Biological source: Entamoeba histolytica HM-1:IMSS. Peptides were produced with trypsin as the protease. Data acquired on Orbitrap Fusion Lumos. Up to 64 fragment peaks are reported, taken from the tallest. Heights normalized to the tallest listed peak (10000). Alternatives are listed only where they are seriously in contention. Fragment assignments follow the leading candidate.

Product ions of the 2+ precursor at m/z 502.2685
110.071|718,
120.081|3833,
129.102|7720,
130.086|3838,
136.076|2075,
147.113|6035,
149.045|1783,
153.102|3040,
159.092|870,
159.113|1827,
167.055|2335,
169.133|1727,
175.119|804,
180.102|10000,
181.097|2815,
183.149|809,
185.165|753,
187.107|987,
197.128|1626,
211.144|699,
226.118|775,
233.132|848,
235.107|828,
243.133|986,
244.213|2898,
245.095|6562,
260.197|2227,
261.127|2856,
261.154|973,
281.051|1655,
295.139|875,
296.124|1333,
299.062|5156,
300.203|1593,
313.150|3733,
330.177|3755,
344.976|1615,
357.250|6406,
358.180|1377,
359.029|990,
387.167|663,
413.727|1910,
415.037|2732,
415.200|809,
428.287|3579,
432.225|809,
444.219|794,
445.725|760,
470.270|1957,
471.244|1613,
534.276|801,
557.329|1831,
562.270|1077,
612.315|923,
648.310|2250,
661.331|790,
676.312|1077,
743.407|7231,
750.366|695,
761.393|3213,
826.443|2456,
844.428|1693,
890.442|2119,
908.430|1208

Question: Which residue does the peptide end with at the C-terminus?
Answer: K = lysine.

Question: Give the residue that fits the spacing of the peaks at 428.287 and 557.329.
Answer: Subtraction gives 129.042, which matches the residue mass of glutamate (E) (129.043).

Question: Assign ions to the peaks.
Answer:
  129.102 y1-H2O
  130.086 y1-NH3
  147.113 y1
  159.092 imm W
  197.128 b2-CH4SO
  233.132 a2
  260.197 y2
  261.127 b2
  357.250 y3
  387.167 int. WEA
  413.727 y7-CH4SO++
  428.287 y4
  445.725 y7++
  470.270 parent-CH4SO++
  557.329 y5
  743.407 y6
  826.443 y7-CH4SO
  890.442 y7

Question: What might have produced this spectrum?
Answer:
1) IM(+15.99)WEAPLK, 0.99

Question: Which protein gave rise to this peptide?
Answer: (2r)-phospho-3-sulfolactate synthase, putative (EHI_026480, C4M5W1), residues 205 to 212.

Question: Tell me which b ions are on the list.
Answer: b2.

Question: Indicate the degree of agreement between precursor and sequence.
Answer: The calculated m/z is 502.2677, so the error is +1.6 ppm.

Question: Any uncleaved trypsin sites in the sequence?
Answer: No, none.